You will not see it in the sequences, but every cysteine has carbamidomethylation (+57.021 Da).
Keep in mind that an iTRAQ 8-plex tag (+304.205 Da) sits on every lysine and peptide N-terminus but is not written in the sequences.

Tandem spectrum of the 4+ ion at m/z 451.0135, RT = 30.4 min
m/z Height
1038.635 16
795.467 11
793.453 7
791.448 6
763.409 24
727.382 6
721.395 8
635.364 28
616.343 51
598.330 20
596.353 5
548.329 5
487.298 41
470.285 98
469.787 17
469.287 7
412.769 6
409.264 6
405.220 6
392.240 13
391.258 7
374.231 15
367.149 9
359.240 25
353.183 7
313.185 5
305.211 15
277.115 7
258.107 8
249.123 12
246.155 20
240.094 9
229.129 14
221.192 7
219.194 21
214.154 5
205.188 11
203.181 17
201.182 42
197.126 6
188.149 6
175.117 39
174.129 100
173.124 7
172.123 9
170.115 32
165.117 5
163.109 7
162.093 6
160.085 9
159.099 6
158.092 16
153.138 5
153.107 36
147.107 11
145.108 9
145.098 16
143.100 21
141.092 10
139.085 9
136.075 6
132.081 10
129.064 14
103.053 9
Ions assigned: 158.092 -> y1-NH3 | 175.117 -> y1 | 229.129 -> y2-NH3 | 246.155 -> y2 | 305.211 -> whole tag | 313.185 -> QLA internal | 359.240 -> y3 | 392.240 -> b1 | 412.769 -> b2++ | 469.287 -> y4-H2O | 470.285 -> b3++ | 487.298 -> y4 | 598.330 -> y5-H2O | 616.343 -> y5 | 763.409 -> y6 | 1038.635 -> b4
Call: SKDVFEQLAR (confidence 99%)
PTMs: only the fixed ones
Molecular formula: C66[13C]14H133N21[15N]2O23
Calculated mass: 1800.0355 Da
Precursor error: -5.9 ppm
Share of listed intensity explained: 39%
Bonds covered: 9 of 9
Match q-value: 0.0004
Protein's organism: Mus musculus
Observed mass: 1800.025 Da
Order not fixed by the main ion series: none

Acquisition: Organism(s): Mus musculus. Recorded for this sample: material: cultured fibroblast cells; time: 24 h treatment; medium: DMEM with 10% fetal bovine serum; mixed in run: normal NIH-3T3 and Ras-transformed NIH-3T3 cells treated with vehicle (DMSO), geldanamycin, PU-H71 or pochoxime A. The peptides result from digestion with trypsin. Spectra from TripleTOF 5600.